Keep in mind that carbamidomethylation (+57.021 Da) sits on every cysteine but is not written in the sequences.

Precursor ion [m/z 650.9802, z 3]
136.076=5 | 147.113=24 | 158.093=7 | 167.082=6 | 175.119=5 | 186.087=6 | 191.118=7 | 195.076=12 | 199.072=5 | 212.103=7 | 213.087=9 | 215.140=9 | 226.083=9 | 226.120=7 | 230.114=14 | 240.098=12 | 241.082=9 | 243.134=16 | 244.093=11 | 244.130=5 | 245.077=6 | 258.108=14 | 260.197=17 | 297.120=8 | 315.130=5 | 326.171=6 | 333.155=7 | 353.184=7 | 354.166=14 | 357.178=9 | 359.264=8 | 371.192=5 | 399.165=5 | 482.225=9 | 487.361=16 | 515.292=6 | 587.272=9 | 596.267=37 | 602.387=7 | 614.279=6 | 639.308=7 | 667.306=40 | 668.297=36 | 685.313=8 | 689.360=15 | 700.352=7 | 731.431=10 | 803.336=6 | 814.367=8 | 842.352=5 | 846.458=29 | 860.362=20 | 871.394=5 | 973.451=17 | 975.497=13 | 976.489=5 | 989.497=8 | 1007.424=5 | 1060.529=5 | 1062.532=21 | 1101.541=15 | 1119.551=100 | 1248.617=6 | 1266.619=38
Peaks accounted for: 1119.551 = y10; 667.306 = b6-H2O; 1266.619 = y11; 596.267 = b5-H2O; 846.458 = y7; 147.113 = y1; 1062.532 = y9; 260.197 = y2; 243.134 = int. EL; 487.361 = y4; 1101.541 = y10-H2O; 354.166 = b3-NH3; 230.114 = a2; 258.108 = b2; 975.497 = y8; 240.098 = b2-H2O; 244.093 = int. EN; 731.431 = y6; 215.140 = int. EL-CO; 241.082 = b2-NH3; 482.225 = b4-H2O; 357.178 = int. LEN; 226.083 = int. EN-H2O; 814.367 = b7-H2O; 297.120 = int. ENA-H2O; 685.313 = b6; 359.264 = y3; 602.387 = y5; 158.093 = int. NA-CO; 353.184 = b3-H2O; 333.155 = int. NAF; 186.087 = int. NA; 614.279 = b5; 1248.617 = y11-H2O; 245.077 = int. ED; 371.192 = b3; 315.130 = int. ENA; 871.394 = b8-H2O; 244.130 = int. DK
Putative peptide: QELENAFGSEDEDKVIK
Chance of being right: 99%
Close rivals: none
Modifications: none | Chemical formula: C83H131N21O33 | Calculated monoisotopic mass: 1949.9218 Da | Share of listed intensity explained: 72% | Bonds covered: 14 of 16 | Protein: Ribosome maturation protein SDO1/SBDS N-terminal domain-containing protein (BJF96_g7430, A0A2J8BWQ4) | Residues the ladder does not order: Q1-E2, E4-N5

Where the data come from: The material is from Verticillium dahliae JR2. The study characterises the four velvet proteins of the plant-pathogenic fungus Verticillium dahliae (Vel1, Vel2, Vel3, Vos1) in development, secondary metabolism and tomato infection. For the proteomics part, GFP-tagged velvet proteins were affinity-purified from vegetative mycelium with GFP-Trap beads and compared with free GFP and wild-type controls to find interaction partners. Sample details: strain: JR2; material: mycelium; medium: potato dextrose medium; time: 72 h growth; extract: GFP-Trap affinity pull-down. Digestion enzyme: trypsin. The measurements were made on Q Exactive HF. Note that fragments of known charge are reported as if singly charged.